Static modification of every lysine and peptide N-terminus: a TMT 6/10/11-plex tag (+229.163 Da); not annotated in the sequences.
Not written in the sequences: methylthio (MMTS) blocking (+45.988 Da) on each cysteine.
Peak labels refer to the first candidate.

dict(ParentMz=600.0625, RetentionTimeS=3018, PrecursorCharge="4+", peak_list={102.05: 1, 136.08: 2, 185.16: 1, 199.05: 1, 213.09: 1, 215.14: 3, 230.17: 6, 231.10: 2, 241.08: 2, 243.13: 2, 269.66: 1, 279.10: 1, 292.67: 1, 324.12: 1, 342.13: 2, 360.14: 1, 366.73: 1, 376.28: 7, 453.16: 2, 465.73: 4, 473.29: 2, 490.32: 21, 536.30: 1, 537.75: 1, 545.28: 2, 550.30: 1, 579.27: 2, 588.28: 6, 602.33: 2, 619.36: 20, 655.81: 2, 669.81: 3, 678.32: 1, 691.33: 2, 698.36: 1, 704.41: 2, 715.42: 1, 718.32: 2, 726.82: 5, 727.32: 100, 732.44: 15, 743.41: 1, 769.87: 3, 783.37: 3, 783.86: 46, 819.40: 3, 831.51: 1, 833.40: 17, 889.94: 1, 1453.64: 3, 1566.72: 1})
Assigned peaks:
376.28 y1 +K
490.32 y2 +N
619.36 y3 +E
732.44 y4 +L
366.73 y4^2
831.51 y5 +V
545.28 b3 +EAD
465.73 b6^2 +RND
537.75 b8^2 +SG
588.28 b9^2 +T
669.81 b10^2 +Y
1453.64 b11 +D
727.32 b11^2
1566.72 b12 +L
783.86 b12^2
833.40 b13^2 +V
889.94 b14^2 +L
473.29 y2-NH3
602.33 y3-NH3
715.42 y4-NH3
579.27 b9-H2O^2
718.32 b11-H2O^2
215.14 int(LE-CO)
243.13 int(LE)
279.10 int(YD)
102.05 imm E
136.08 imm Y
230.17 whole tag
Putative IDs: {"EADRNDSGTYDLVLENK": "99%"}
Elemental formula: C96[13C]8H167N25[15N]2O37; Share of listed intensity explained: 87%; Cleavages seen: 11 of 16; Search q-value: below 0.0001; Protein match: Titin (Ttn, A2ASS6); Residues: 31985-32001; Observed mass: 2396.221 Da; Stretches of unproven order: E1-D3, R4-D6, S7-G8

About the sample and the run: Sample: Mus musculus. Recorded for this sample: strain: C57BL/6J; material: quadriceps muscle; extract: TiO2 phosphopeptide enrichment (acetyl-lysine flow-through); sex: female; mixed groups: young, aged, aged + Corylin, pooled reference. For digestion, trypsin was used. Instrument used: Orbitrap Fusion Lumos.